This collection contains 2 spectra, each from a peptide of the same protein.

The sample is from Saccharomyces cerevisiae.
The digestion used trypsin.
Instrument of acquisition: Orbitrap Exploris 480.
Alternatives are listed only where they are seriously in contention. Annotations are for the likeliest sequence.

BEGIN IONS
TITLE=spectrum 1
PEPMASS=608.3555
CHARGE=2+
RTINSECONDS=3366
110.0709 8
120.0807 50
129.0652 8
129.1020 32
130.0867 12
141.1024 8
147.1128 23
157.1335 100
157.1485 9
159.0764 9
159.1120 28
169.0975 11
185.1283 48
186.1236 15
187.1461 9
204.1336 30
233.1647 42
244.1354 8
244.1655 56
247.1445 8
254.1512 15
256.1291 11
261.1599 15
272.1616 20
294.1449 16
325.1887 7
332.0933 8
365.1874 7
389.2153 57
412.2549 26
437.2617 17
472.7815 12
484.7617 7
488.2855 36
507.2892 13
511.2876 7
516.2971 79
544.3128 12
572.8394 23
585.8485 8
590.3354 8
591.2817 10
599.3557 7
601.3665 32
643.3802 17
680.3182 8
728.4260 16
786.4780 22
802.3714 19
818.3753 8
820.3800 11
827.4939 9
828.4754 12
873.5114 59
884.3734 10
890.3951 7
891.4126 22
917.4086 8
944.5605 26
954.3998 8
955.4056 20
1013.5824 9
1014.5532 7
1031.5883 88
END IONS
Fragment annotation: 147.1128 (y1 +K), 204.1336 (y2 +G), 389.2153 (y4 +GQ), 488.2855 (y5 +V), 601.3665 (y6 +L), 786.4780 (y7 +K[Carbamidomethyl]), 873.5114 (y8 +S), 437.2617 (y8++), 944.5605 (y9 +A), 472.7815 (y9++), 1031.5883 (y10 +S), 516.2971 (y10++), 572.8394 (y11++ +L), 185.1283 (b2 +AL), 272.1616 (b3 +S), 728.4260 (b7), 827.4939 (b8 +V), 129.1020 (y1-H2O), 130.0867 (y1-NH3), 186.1236 (y2-H2O), 1013.5824 (y10-H2O), 1014.5532 (y10-NH3), 507.2892 (y10-H2O++), 254.1512 (b3-H2O), 325.1887 (b4-H2O), 157.1335 (a2), 244.1655 (a3), 599.3557 (parent-H2O++), 159.0764 (internal SA)
Match: ALSASK[Carbamidomethyl]LVGQGK - very likely

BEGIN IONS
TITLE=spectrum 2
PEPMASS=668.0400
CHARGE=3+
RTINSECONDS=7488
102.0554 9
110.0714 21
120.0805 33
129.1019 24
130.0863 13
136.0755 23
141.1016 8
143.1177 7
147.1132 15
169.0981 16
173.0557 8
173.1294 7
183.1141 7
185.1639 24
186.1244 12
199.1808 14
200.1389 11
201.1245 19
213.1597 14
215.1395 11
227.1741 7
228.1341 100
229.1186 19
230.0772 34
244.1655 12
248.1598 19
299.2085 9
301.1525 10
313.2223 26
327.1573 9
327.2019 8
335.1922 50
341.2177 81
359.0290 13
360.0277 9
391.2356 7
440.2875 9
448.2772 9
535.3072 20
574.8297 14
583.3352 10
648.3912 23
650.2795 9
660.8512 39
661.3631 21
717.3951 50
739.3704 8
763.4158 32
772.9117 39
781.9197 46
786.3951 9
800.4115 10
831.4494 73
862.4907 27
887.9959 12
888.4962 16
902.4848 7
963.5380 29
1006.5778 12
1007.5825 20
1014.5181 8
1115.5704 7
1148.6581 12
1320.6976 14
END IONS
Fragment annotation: 147.1132 (y1 +K), 248.1598 (y2 +T), 335.1922 (y3 +S), 448.2772 (y4 +I), 535.3072 (y5 +S), 648.3912 (y6 +L), 763.4158 (y7 +D), 862.4907 (y8 +V), 963.5380 (y9 +T), 1148.6581 (y10 +K[Carbamidomethyl]), 574.8297 (y10++), 1320.6976 (y12 +GD), 660.8512 (y12++), 717.3951 (y13++ +L), 781.9197 (y14++ +E), 831.4494 (y15++ +V), 887.9959 (y16++ +I), 228.1341 (b3 +GGL), 341.2177 (b4 +I), 440.2875 (b5 +V), 129.1019 (y1-H2O), 130.0863 (y1-NH3), 772.9117 (y14-H2O++), 200.1389 (a3), 313.2223 (a4), 173.0557 (internal GD), 173.1294 (internal TV-CO), 183.1141 (internal TV-H2O), 185.1639 (internal IV-CO), 199.1808 (internal LI-CO), 201.1245 (internal TV), 213.1597 (internal IV), 227.1741 (internal LI), 229.1186 (internal VE), 301.1525 (internal DK[Carbamidomethyl]), 102.0554 (imm E), 888.4962 (y16++ M+1)
Match: GGLIVELGDK[Carbamidomethyl]TVDLSISTK - very likely

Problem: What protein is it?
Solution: ATP synthase subunit 5, mitochondrial (ATP5, P09457).

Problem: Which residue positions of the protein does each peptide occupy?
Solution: ALSASKLVGQGK (157-168), GGLIVELGDKTVDLSISTK (182-200).

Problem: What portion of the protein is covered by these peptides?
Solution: 15% of the sequence (31 out of 212 residues).